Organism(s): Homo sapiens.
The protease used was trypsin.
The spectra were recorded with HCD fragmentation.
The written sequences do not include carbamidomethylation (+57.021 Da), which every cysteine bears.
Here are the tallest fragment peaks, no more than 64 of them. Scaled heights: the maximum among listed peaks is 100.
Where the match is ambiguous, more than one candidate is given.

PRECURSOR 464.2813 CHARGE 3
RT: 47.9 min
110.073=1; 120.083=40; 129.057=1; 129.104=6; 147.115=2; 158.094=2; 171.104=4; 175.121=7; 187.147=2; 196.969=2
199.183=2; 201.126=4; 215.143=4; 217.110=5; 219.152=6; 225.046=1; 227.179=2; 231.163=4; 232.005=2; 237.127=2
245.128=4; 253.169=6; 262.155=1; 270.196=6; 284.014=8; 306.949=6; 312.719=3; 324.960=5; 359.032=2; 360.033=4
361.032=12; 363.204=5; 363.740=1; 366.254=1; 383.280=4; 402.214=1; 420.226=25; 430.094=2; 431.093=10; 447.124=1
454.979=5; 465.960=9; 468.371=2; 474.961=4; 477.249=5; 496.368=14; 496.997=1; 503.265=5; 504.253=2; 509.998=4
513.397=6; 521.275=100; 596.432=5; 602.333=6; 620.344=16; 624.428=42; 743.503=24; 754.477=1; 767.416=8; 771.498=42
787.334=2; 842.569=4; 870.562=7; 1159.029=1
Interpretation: IRLLQFVTGTSR 99%
Molecular formula: C62H107N19O17; Precursor error: +9.2 ppm; Share of listed intensity explained: 75%; Order not fixed by the main ion series: I1-R2
Marked peaks: imm F 120.08 | y1-NH3 158.09 | y1 175.12 | internal LL-CO 199.18 | internal VT 201.13 | internal LL 227.18 | y2-NH3 245.13 | b2-NH3 253.17 | y2 262.16 | b2 270.20 | b5 2+ 312.72 | y3 363.20 | b3-NH3 366.25 | b3 383.28 | y4-H2O 402.21 | y4 420.23 | a4 468.37 | b4 496.37 | y5-H2O 503.27 | y5-NH3 504.25 | y5 521.28 | a5 596.43 | y6-H2O 602.33 | y6 620.34 | b5 624.43 | a6 743.50 | b6-NH3 754.48 | y7 767.42 | b6 771.50 | a7 842.57 | b7 870.56